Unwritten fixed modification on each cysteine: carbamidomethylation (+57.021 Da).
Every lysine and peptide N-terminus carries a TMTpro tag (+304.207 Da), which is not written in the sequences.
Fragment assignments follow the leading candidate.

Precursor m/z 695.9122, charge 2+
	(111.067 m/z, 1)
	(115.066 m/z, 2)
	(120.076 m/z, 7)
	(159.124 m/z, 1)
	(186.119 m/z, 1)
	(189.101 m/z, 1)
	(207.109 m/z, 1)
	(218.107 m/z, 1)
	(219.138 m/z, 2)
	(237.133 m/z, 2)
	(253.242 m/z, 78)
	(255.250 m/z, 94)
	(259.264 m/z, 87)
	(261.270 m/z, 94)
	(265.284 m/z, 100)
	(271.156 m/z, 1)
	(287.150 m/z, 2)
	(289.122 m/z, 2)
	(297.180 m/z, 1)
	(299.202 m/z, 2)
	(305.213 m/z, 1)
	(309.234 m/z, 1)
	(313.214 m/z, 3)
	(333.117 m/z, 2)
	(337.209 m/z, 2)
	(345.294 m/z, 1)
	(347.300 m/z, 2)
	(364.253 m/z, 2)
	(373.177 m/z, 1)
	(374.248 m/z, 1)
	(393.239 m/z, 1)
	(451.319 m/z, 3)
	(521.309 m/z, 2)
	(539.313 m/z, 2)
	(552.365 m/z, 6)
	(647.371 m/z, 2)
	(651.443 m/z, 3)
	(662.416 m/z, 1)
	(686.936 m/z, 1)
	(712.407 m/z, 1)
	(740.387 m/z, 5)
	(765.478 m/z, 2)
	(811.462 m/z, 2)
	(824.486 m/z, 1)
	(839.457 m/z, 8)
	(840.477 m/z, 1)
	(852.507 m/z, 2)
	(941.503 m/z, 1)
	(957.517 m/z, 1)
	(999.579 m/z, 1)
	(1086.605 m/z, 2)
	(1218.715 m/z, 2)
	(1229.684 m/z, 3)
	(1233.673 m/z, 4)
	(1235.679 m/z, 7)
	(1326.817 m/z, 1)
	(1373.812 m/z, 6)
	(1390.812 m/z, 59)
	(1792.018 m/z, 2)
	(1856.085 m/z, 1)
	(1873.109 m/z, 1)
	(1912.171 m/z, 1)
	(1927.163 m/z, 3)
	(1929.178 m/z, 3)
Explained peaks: 305.213 = intact tag; 364.253 = a1; 451.319 = y1; 521.309 = b2-H2O; 539.313 = b2; 552.365 = y2; 740.387 = b4; 765.478 = y4; 811.462 = a5; 839.457 = b5; 852.507 = y5; 999.579 = y6; 1390.812 = prec
Peptide call: SFSNVTK, 90%
Modified residues: only the fixed ones | Calculated mass: 1389.8113 Da | Mass error: -1.1 ppm | Explained intensity: 15% | Protein match: Activating signal cointegrator 1 complex subunit 3 (Ascc3, A0A8C2LCW6) | Order taken from the database: none

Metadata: The analysed material came from Cricetulus griseus. Sample conditions: run type: fraction series; strain: CHO-K1 GS; material: cells; extract: tryptic peptides, high pH reversed-phase fraction; fraction: fraction 4. Protein cleavage by trypsin. The mass spectrometer used for acquisition was timsTOF Pro.